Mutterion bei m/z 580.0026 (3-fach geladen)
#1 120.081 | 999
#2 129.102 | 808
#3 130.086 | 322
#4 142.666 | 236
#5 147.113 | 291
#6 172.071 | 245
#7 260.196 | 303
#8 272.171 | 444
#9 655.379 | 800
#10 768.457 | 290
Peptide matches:
- VDKILVGGGMLFTFLK, probability 90%
Calculated monoisotopic mass: 1736.9899 Da
Error: -2.3 ppm
Intensity explained: 86%
Bonds covered: 4 of 15
Residues whose order the peaks leave open: V1-M10, F12-F14
Peak identities:
#1 120.081 | 999 "imm. F"
#2 129.102 | 808 "y1-H2O"
#3 130.086 | 322 "y1-NH3"
#4 142.666 | 236 "?"
#5 147.113 | 291 "y1"
#6 172.071 | 245 "internal GGG"
#7 260.196 | 303 "y2"
#8 272.171 | 444 "?"
#9 655.379 | 800 "y5"
#10 768.457 | 290 "y6"

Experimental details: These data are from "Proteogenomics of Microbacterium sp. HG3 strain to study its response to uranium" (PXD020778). Sample from Microbacterium sp. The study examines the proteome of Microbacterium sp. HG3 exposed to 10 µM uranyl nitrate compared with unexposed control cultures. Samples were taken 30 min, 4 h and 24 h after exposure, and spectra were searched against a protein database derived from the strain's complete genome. Recorded for this sample: strain: HG3. Digestion of the proteins employed trypsin. Spectra were acquired on Q Exactive HF.